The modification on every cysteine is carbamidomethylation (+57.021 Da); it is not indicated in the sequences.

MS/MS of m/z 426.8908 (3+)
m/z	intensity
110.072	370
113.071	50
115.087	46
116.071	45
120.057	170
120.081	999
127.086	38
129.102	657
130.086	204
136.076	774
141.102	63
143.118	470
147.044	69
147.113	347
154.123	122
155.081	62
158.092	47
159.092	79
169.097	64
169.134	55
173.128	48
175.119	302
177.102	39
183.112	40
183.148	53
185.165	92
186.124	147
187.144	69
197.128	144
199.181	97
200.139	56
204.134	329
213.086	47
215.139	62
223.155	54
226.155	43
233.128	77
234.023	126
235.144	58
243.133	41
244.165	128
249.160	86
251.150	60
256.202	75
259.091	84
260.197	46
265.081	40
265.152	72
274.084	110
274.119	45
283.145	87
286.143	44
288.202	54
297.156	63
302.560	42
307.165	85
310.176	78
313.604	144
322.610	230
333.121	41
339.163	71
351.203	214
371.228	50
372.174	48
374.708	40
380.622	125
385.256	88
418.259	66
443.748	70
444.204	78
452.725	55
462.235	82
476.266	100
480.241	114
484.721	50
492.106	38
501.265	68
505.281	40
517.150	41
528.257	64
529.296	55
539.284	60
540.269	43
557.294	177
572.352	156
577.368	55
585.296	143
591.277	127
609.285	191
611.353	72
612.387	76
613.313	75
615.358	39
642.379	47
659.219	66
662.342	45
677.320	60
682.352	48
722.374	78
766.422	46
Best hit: GKEEILEEFGK - 0.99
PTMs: none | Formula: C57H91N13O20 | Precursor error: +0.2 ppm | Intensity explained: 36% | Cleavages seen: 8 of 10 | Source protein: RRM domain-containing protein (GEV33_006649, A0A8J6LD27) | Position in protein: 83-93 | Protein's organism: Tenebrio molitor
Assignments: 120.081: immonium F | 129.102: y1-H2O | 130.086: y1-NH3 | 147.113: y1 | 169.097: b2-NH3 | 186.124: b2 | 204.134: y2 | 297.156: b3-H2O | 351.203: y3 | 372.174: EEI internal | 444.204: b4 | 462.235: y4-H2O | 480.241: y4 | 529.296: a5 | 539.284: b5-H2O | 540.269: b5-NH3 | 557.294: b5 | 591.277: y5-H2O | 609.285: y5 | 722.374: y6

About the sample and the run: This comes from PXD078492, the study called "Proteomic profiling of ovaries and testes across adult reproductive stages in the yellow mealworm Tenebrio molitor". The biological material was derived from Tenebrio molitor. The study profiles the proteomes of adult yellow mealworm gonads to follow reproductive ageing. Ovaries and testes were taken from one eclosion cohort at 1, 20 and 50 days after eclosion: newly emerged adults, peak oviposition and post-peak. Conditions of this sample: material: ovary; time: 1 days post-eclosion. Enzymatic digestion was performed using trypsin. Instrument: Q Exactive HF, HCD.